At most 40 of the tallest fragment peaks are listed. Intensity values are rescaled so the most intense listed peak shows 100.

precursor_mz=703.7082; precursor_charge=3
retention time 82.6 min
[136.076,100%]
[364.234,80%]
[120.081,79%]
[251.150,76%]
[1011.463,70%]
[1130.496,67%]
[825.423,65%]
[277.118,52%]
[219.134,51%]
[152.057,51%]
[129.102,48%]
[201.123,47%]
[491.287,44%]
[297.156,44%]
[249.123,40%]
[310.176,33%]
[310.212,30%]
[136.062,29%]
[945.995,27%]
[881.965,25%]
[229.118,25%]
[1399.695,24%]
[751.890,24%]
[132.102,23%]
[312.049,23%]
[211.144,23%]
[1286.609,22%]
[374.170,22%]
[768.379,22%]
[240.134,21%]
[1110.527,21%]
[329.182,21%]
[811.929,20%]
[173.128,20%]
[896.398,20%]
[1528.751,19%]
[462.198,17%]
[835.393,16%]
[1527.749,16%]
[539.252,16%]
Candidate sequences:
1. LHLPNLTEEQRNGFIQSL, probability 90%
PTMs: none; Error: +0.6 ppm; Cleavages seen: 7 of 17
Identified fragments: 132.102 y1; 219.134 y2; 251.150 b2; 364.234 b3; 751.890 b13 2+; 825.423 b14 2+; 881.965 b15 2+; 945.995 b16 2+; 201.123 y2-H2O; 329.182 y3-H2O; 120.081 imm(F)

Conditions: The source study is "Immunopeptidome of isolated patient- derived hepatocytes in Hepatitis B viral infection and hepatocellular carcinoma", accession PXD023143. Material from Homo sapiens was analysed. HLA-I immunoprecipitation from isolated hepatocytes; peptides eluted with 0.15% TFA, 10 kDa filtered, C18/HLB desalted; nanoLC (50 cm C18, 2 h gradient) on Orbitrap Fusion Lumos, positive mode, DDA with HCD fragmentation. The experiment did not involve protease digestion of the sample. Mass spectrometer Orbitrap Fusion Lumos, fragmentation HCD.